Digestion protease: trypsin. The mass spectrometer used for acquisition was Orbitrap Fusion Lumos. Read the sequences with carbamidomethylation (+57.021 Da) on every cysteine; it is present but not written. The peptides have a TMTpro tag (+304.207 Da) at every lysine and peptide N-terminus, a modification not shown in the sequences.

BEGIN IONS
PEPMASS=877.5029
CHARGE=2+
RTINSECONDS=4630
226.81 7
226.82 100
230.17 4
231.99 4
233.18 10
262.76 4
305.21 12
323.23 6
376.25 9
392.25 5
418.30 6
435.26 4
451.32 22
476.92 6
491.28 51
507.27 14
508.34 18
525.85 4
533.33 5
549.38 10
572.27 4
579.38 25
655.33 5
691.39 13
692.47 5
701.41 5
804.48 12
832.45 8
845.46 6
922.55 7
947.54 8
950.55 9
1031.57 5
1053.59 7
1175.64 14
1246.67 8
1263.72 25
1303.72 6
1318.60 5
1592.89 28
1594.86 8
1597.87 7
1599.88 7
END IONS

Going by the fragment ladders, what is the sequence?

For the precursor at m/z 877.5029 in charge state 2+, the neutral mass is 1752.991 Da.

Series: y; read from: C-terminus; start: water plus a proton (19.018):
y1 451.32: +432.30 = K(+304.21)
y2 508.34: +57.02 = G
y3 579.38: +71.04 = A
y4 692.47: +113.09 = L/I
y6 922.55: +230.08 = a mass that would fit E + T
y7 1053.59: +131.04 = M
y9 1263.72: +210.13 = a mass that would fit L/I + P
From the end of the y ladder to the whole peptide (MH+): 490.28 = a mass that would fit W, or A + D, or E + G, after taking off the terminal +304.21

b ladder, read from the N-terminal end, beginning with a proton (1.007):
b1 376.25: +375.24 = A with the terminal +304.21
b2 491.28: +115.03 = D
b4 701.41: +210.13 = a mass that would fit L/I + P
b5 832.45: +131.04 = M
b ion 1175.64: +343.19 = a gap, left open
b ion 1246.67: +71.03 = A
Taking water and the last b ion from MH+ leaves 489.32 = a mass that would fit G + K(+304.21)

These singly charged ions give only part of the sequence: AD(210.13 Da)M(230.08 Da)LAGK. Each L may be isoleucine.

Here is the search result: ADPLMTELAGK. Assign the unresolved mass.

- PL: calculated 210.137, observed 210.13
- TE: calculated 230.090, observed 230.08
Its calculated mass is 1752.994 Da, and the precursor gives 1752.991.

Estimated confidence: near certain, 99%
Labelled peaks: cleaved tag (305.21); b1 (376.25); y1 (451.32); b2 (491.28); y2 (508.34); y3 (579.38); y4 (692.47); b4 (701.41); y5-NH3 (804.48); b5 (832.45); y6 (922.55); y7 (1053.59); b8 (1175.64); b9 (1246.67); y9 (1263.72)